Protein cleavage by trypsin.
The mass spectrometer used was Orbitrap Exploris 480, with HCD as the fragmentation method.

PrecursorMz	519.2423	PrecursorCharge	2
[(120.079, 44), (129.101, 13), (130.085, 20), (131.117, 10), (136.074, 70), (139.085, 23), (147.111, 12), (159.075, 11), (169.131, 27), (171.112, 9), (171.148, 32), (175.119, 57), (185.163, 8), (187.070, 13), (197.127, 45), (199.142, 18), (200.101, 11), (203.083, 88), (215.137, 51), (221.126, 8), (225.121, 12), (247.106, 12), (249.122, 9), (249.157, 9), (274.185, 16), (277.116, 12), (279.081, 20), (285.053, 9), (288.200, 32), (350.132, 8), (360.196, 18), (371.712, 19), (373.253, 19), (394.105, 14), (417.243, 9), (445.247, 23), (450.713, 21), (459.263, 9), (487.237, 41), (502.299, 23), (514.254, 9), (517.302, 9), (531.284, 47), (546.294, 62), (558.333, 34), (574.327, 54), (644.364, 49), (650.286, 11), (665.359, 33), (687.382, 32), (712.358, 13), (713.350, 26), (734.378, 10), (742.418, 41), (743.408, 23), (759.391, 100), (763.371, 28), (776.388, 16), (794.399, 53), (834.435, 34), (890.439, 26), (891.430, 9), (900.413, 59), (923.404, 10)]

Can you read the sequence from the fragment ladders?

Neutral mass 1036.470 Da (precursor m/z 519.2423, 2+).

y ladder (C-terminus first), start = water + proton (19.018):
y1 175.119: +156.101 = R
y2 288.200: +113.081 = L/I
y3 417.243: +129.043 = E
y4 531.284: +114.041 = N
y5 644.364: +113.080 = L/I
y6 759.391: +115.027 = D
y7 890.439: +131.048 = M
Last y ion to MH+: 147.04 = M(+15.99)

For the b series, read from the N-terminus and start from a proton (1.007):
b2 279.081: +278.074 = a gap that could be D + Y, or M + M(+15.99)
b3 394.105: +115.024 = D

M[Oxidation]MDINEIR, calculated mass 1036.468 Da, is the peptide that was matched. These steps cannot tell L from I.

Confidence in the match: very likely, 90%
Other possibilities: MM[Oxidation]DINEIR - long shot, 10%
Fragment matches under the best match: 759.391 [y(6)], 175.119 [y(1)], 644.364 [y(5)], 531.284 [y(4)], 487.237 [prec-CH4SO²⁺], 288.200 [y(2)], 890.439 [y(7)], 279.081 [b(2)], 394.105 [b(3)], 417.243 [y(3)], 514.254 [y(4)-NH3]